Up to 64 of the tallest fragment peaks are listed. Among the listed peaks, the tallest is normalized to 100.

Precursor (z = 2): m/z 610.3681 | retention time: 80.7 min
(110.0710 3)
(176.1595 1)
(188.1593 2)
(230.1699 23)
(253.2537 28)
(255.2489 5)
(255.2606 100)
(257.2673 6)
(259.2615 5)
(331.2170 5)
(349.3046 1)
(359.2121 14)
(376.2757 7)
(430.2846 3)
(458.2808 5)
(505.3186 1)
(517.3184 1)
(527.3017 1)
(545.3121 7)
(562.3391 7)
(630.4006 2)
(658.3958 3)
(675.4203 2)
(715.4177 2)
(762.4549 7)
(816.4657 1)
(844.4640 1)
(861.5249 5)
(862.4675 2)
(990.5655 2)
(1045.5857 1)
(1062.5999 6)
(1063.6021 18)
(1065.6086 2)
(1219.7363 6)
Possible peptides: {"(+229.16)-EVSLGEK(+229.16)": "high"}
Mods: a TMT 6/10/11-plex tag on the N-terminus and a TMT 6/10/11-plex tag on K7
Calculated monoisotopic mass: 1218.7225 Da
Matched intensity: 36%
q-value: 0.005
Organism: Mytilus galloprovincialis
Annotation: intact tag (230.1699), a1 (331.2170), b1 (359.2121), y1 (376.2757), a2 (430.2846), b2 (458.2808), y2 (505.3186), a3 (517.3184), b3-H2O (527.3017), b3 (545.3121), y3 (562.3391), a4 (630.4006), b4 (658.3958), y4 (675.4203), b5 (715.4177), y5 (762.4549), a6 (816.4657), b6 (844.4640), y6 (861.5249), precursor (1219.7363)

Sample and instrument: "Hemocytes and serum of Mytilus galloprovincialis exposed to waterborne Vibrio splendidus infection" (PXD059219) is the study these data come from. The sample was sourced from Mytilus galloprovincialis. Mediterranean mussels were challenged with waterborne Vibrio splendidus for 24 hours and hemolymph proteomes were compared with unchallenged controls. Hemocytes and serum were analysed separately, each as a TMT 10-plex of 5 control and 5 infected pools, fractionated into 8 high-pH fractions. The protease used was trypsin. Measured on LTQ Orbitrap Elite.